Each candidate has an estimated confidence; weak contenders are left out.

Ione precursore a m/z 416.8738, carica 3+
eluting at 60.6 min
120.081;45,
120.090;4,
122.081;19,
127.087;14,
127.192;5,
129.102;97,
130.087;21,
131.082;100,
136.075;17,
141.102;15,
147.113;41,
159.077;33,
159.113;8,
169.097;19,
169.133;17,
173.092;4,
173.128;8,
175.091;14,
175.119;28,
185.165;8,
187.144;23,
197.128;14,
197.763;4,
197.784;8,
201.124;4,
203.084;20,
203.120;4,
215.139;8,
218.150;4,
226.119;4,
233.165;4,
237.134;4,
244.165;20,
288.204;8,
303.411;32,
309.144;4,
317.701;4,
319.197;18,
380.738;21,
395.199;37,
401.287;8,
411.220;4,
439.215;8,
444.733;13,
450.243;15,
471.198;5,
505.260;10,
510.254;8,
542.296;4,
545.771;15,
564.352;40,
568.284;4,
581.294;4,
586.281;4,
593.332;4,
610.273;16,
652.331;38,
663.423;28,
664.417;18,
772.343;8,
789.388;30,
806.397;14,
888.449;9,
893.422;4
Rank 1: SAAMVHFADTAK
Confidence: confident, 99%
Elemental formula: C54H85N15O17S; Backbone bonds with an ion: 10 of 11; Neutral mass: 1247.600 Da
Interpreted peaks: {"147.113": "y1", "218.150": "y2", "319.197": "y3", "505.260": "y5", "652.331": "y6", "789.388": "y7", "395.199": "y7^2", "888.449": "y8", "444.733": "y8^2", "510.254": "y9^2", "545.771": "y10^2", "581.294": "y11^2", "159.077": "b2", "129.102": "y1-H2O", "130.087": "y1-NH3", "201.124": "y2-NH3", "131.082": "a2", "173.092": "internal-TA", "175.091": "internal-AM-CO", "203.084": "internal-AM", "237.134": "internal-VH", "439.215": "internal-AMVH", "471.198": "internal-HFAD", "120.081": "F immonium"}

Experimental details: The sample was digested using trypsin. Acquired with HCD fragmentation.